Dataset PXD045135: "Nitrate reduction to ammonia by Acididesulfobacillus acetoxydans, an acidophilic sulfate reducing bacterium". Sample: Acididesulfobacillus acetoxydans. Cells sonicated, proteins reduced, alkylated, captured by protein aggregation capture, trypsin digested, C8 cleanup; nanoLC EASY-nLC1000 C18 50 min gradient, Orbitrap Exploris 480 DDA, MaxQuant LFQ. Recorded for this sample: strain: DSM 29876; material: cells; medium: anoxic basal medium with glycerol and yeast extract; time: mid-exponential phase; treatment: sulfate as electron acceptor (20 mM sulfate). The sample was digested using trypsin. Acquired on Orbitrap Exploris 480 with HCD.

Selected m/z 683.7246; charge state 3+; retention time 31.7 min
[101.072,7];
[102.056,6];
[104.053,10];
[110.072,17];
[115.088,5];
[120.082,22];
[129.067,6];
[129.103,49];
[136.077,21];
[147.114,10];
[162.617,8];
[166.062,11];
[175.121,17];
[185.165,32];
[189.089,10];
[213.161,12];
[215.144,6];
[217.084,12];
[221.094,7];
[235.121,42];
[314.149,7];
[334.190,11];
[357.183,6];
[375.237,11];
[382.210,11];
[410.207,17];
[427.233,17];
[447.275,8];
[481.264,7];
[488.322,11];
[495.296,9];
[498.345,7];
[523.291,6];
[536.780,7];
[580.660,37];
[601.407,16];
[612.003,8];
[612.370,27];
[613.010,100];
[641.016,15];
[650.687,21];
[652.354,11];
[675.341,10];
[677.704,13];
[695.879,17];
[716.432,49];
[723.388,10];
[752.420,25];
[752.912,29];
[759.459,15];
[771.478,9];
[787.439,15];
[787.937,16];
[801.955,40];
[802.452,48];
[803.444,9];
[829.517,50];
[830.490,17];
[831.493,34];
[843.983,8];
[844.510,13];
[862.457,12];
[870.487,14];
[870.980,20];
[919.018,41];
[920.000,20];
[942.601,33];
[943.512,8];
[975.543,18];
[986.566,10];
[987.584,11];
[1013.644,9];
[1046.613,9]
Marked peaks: 175.121: y1 +R; 375.237: y3 +TV; 488.322: y4 +L; 601.407: y5 +L; 1046.613: y9; 652.354: y11 2+ +EQ; 695.879: y12 2+ +S; 752.420: y13 2+ +L; 801.955: y14 2+ +V; 870.487: y15 2+ +H; 580.660: y15 3+; 919.018: y16 2+ +P; 613.010: y16 3+; 213.161: b2 +VL; 447.275: b4 +PH; 185.165: a2; 334.190: int PHV; 101.072: immonium Q; 102.056: immonium E; 104.053: immonium M; 110.072: immonium H; 802.452: y14 2+ isotope
Possible identities:
  VLPHVLSEQAMDKLLTVR [0.98]
PTMs: none; Formula: C91H157N25O26S; Calculated mass: 2048.1452 Da; Mass error: +3.3 ppm; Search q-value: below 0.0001; Protein: Tyrosine recombinase XerD (xerD, A0A8S0X601); Residues: 108-125; Neutral mass: 2048.152 Da